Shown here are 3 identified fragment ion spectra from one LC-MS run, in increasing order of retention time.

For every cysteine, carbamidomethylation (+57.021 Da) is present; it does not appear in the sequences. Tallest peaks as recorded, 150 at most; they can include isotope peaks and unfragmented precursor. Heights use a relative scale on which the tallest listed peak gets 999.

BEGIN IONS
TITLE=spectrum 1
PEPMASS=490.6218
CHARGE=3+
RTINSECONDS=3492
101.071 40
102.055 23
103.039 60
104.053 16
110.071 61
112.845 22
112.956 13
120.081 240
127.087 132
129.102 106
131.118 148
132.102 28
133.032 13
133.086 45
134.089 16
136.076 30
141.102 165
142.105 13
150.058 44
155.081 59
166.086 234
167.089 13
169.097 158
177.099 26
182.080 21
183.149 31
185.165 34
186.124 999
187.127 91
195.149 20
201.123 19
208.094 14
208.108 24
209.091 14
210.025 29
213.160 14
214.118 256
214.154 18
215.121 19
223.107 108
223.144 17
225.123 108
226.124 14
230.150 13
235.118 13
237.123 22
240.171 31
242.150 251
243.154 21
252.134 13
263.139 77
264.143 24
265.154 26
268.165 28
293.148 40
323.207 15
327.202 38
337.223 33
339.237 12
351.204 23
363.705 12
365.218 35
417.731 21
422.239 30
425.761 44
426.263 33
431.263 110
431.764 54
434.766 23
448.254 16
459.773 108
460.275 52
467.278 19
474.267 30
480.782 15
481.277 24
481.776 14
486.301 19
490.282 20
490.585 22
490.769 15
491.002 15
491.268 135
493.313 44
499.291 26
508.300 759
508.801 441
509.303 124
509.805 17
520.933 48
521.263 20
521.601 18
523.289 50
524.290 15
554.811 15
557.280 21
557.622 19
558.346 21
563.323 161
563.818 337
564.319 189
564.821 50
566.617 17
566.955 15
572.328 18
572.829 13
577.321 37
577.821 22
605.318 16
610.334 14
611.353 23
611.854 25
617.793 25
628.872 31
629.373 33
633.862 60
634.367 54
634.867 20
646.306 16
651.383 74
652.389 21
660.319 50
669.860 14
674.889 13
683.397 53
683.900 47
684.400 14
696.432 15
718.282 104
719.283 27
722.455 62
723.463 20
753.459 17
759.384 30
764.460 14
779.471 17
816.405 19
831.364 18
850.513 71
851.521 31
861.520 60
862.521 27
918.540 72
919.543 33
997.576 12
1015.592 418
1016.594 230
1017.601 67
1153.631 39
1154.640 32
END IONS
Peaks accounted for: 166.086 (y1 +F) | 237.123 (y2 +A) | 422.239 (y4 +KG) | 523.289 (y5 +T) | 651.383 (y6 +K) | 764.460 (y7 +I) | 861.520 (y8 +P) | 431.263 (y8²⁺) | 918.540 (y9 +G) | 459.773 (y9²⁺) | 1015.592 (y10 +P) | 508.300 (y10²⁺) | 572.328 (y11²⁺ +Q) | 628.872 (y12²⁺ +I) | 214.118 (b2 +NV) | 327.202 (b3 +I) | 997.576 (y10-H2O) | 499.291 (y10-H2O²⁺) | 563.323 (y11-H2O²⁺) | 563.818 (y11-NH3²⁺) | 186.124 (a2) | 127.087 (internal-PG-CO) | 155.081 (internal-PG) | 185.165 (internal-VI-CO) | 213.160 (internal-VI) | 214.154 (internal-IQ-CO) | 230.150 (internal-KT) | 242.150 (internal-IQ) | 252.134 (internal-PGP) | 268.165 (internal-GPI) | 339.237 (internal-PIK) | 365.218 (internal-PGPI) | 493.313 (internal-PGPIK) | 101.071 (Imm-Q) | 120.081 (Imm-F) | 167.089 (y1 13C) | 187.127 (a2 13C) | 215.121 (b2 13C) | 243.154 (internal-IQ 13C) | 431.764 (y8²⁺ 13C) | 460.275 (y9²⁺ 13C) | 508.801 (y10²⁺ 13C) | 509.303 (y10²⁺ 13C2) | 509.805 (y10²⁺ 13C3) | 524.290 (y5 13C) | 564.319 (y11-NH3²⁺ 13C) | 564.821 (y11-NH3²⁺ 13C2) | 572.829 (y11²⁺ 13C) | 629.373 (y12²⁺ 13C) | 652.389 (y6 13C) | 862.521 (y8 13C) | 919.543 (y9 13C) | 1016.594 (y10 13C) | 1017.601 (y10 13C2)
Top candidate: NVIQPGPIKTKGAF
Certainty: high
Not ruled out: none close
Modifications: none
Matched intensity: 65%
Cleavages seen: 11 of 13

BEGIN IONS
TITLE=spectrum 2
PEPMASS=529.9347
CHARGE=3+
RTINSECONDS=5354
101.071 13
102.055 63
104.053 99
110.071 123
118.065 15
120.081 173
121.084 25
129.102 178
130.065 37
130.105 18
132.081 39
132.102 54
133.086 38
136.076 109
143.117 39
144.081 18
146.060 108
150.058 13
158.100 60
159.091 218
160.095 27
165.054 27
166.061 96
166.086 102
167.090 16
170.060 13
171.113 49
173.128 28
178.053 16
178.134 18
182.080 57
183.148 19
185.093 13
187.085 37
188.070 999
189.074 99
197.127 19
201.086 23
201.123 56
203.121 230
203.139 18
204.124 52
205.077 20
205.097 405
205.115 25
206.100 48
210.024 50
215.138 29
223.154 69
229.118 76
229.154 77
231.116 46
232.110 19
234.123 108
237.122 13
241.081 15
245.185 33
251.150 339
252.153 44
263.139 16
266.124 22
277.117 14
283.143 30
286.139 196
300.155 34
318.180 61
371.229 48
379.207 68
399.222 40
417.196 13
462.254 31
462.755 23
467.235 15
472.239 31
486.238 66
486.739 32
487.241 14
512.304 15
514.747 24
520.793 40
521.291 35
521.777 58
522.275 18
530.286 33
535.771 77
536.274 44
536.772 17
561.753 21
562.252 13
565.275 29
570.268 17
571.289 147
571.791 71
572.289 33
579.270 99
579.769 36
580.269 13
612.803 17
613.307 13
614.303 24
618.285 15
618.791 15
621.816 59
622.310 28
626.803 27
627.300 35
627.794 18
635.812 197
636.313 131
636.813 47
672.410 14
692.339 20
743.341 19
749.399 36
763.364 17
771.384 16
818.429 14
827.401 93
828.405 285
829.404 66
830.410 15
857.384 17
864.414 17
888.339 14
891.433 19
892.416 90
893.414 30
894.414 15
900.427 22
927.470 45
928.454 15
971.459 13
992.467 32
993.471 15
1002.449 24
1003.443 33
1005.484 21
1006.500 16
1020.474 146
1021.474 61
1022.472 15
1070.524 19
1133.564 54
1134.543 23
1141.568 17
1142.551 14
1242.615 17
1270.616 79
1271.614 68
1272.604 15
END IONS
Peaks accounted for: 205.097 (y1 +W) | 318.180 (y2 +L) | 251.150 (b2 +LH) | 379.207 (b3 +Q) | 971.459 (b8) | 486.238 (b8²⁺) | 535.771 (b9²⁺ +V) | 1141.568 (b10 +A) | 571.289 (b10²⁺) | 1270.616 (b11 +E) | 635.812 (b11²⁺) | 187.085 (y1-H2O) | 626.803 (b11-H2O²⁺) | 627.300 (b11-NH3²⁺) | 223.154 (a2) | 1242.615 (a11) | 300.155 (internal-VAE) | 101.071 (Imm-Q) | 102.055 (Imm-E) | 110.071 (Imm-H) | 120.081 (Imm-F) | 159.091 (Imm-W) | 121.084 (Imm-F 13C) | 160.095 (Imm-W 13C) | 206.100 (y1 13C) | 252.153 (b2 13C) | 486.739 (b8²⁺ 13C) | 487.241 (b8²⁺ 13C2) | 536.274 (b9²⁺ 13C) | 536.772 (b9²⁺ 13C2) | 571.791 (b10²⁺ 13C) | 572.289 (b10²⁺ 13C2) | 636.313 (b11²⁺ 13C) | 636.813 (b11²⁺ 13C2) | 1271.614 (b11 13C)
Top candidate: LHQSSDRFVAELW
Certainty: high
Not ruled out: none close
Modifications: none
Matched intensity: 33%
Cleavages seen: 7 of 12

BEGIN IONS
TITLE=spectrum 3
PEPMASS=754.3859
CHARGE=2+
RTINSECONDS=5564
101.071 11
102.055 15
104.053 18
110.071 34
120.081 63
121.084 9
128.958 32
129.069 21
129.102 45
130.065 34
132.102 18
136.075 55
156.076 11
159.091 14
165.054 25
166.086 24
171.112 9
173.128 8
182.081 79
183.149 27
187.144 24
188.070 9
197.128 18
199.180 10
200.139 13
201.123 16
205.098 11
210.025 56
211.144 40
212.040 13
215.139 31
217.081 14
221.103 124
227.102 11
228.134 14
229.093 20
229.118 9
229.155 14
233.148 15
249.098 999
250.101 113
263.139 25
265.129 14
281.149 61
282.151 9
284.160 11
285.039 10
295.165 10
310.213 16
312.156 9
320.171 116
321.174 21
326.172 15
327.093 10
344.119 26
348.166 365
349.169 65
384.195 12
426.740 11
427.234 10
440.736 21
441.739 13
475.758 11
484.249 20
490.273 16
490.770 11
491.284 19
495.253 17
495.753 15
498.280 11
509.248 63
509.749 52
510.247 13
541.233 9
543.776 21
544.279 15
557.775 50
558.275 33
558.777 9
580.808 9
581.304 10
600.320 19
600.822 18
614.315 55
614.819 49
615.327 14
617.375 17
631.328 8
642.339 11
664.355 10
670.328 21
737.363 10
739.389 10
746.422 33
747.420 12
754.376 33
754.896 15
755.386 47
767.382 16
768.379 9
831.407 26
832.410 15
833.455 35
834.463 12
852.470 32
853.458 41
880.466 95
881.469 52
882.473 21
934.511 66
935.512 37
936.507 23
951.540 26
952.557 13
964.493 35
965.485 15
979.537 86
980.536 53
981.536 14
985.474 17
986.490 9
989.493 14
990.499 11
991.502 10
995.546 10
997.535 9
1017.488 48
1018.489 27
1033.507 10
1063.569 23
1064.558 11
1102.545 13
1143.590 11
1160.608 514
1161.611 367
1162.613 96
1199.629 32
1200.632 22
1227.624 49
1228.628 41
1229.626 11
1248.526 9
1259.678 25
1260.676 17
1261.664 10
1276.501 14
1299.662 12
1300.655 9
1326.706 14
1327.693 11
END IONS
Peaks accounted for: 182.081 (y1 +Y) | 281.149 (y2 +V) | 491.284 (y4 +PI) | 934.511 (y7 +TRW) | 1160.608 (y9 +PE) | 580.808 (y9²⁺) | 1259.678 (y10 +V) | 249.098 (b2 +[Gln->pyro-Glu]-QH) | 348.166 (b3 +V) | 831.407 (b7) | 1017.488 (b8 +W) | 509.248 (b8²⁺) | 557.775 (b9²⁺ +P) | 1227.624 (b10 +I) | 614.315 (b10²⁺) | 263.139 (y2-H2O) | 1143.590 (y9-NH3) | 221.103 (a2) | 320.171 (a3) | 989.493 (a8) | 1199.629 (a10) | 183.149 (internal-PI-CO) | 197.128 (internal-VP) | 211.144 (internal-PI) | 227.102 (internal-PE) | 310.213 (internal-PIV) | 326.172 (internal-VPE) | 484.249 (internal-PETR) | 670.328 (internal-PETRW) | 767.382 (internal-PETRWP) | 101.071 (Imm-Q) | 102.055 (Imm-E) | 110.071 (Imm-H) | 136.075 (Imm-Y) | 159.091 (Imm-W) | 250.101 (b2 13C) | 282.151 (y2 13C) | 321.174 (a3 13C) | 349.169 (b3 13C) | 509.749 (b8²⁺ 13C) | 510.247 (b8²⁺ 13C2) | 558.275 (b9²⁺ 13C) | 558.777 (b9²⁺ 13C2) | 581.304 (y9²⁺ 13C) | 614.819 (b10²⁺ 13C) | 768.379 (internal-PETRWP 13C) | 832.410 (b7 13C) | 935.512 (y7 13C) | 936.507 (y7 13C2) | 990.499 (a8 13C) | 991.502 (a8 13C2) | 1018.489 (b8 13C) | 1161.611 (y9 13C) | 1162.613 (y9 13C2) | 1200.632 (a10 13C) | 1228.628 (b10 13C) | 1229.626 (b10 13C2) | 1260.676 (y10 13C)
Top candidate: [Gln->pyro-Glu]-QHVPETRWPIVY
Certainty: high
Not ruled out: none close
Modifications: cyclisation to pyroglutamate on the N-terminus
Matched intensity: 69%
Cleavages seen: 8 of 11

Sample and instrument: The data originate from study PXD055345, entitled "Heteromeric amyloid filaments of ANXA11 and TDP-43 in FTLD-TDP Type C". The origin of the sample is Homo sapiens. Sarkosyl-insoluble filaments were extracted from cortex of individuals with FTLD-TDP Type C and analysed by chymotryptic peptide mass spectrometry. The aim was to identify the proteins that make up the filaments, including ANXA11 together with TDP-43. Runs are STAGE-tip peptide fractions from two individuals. enzyme=chymotrypsin. Spectra were recorded on Q Exactive Plus using HCD fragmentation.